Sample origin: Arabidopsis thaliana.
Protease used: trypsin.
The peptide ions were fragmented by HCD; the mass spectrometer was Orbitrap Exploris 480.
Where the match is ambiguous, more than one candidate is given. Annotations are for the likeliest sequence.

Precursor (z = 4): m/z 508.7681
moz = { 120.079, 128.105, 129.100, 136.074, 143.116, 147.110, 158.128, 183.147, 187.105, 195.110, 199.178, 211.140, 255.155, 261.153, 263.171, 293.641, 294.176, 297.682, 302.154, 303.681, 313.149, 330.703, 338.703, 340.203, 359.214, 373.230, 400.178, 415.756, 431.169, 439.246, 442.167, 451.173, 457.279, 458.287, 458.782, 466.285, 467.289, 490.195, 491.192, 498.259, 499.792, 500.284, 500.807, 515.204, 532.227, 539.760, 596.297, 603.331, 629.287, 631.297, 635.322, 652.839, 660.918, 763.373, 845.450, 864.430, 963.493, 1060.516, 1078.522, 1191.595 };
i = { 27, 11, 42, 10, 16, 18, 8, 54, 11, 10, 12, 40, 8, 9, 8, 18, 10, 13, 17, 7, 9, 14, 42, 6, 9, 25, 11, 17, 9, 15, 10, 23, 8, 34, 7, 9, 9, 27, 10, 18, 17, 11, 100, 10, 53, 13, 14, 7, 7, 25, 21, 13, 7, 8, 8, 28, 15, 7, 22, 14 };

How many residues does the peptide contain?
Number of residues: 18.

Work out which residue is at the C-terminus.
Lysine, written K.

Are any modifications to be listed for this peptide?
No modifications to list.

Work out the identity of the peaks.
120.079 = imm. F; 129.100 = y(1)-H2O; 147.110 = y(1); 294.176 = y(2); 400.178 = b(4)-H2O; 439.246 = internal-PLID; 498.259 = y(4); 515.204 = b(5)-NH3; 532.227 = b(5); 539.760 = y(9)++; 596.297 = y(10)++; 631.297 = b(6); 635.322 = y(5); 652.839 = y(11)++; 763.373 = y(6); 864.430 = y(7); 963.493 = y(8); 1060.516 = y(9)-H2O; 1078.522 = y(9); 1191.595 = y(10)

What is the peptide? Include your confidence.
SSKDNVPLIDVTQHGFFK
Assignment confidence: secure

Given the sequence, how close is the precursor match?
Theoretical m/z 508.7679; mass error +0.4 ppm.

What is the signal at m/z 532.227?
m/z 532.227 is labelled b(5), which refers to the first 5 residues (SSKDN), charge 1+.

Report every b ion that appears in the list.
b5 and b6.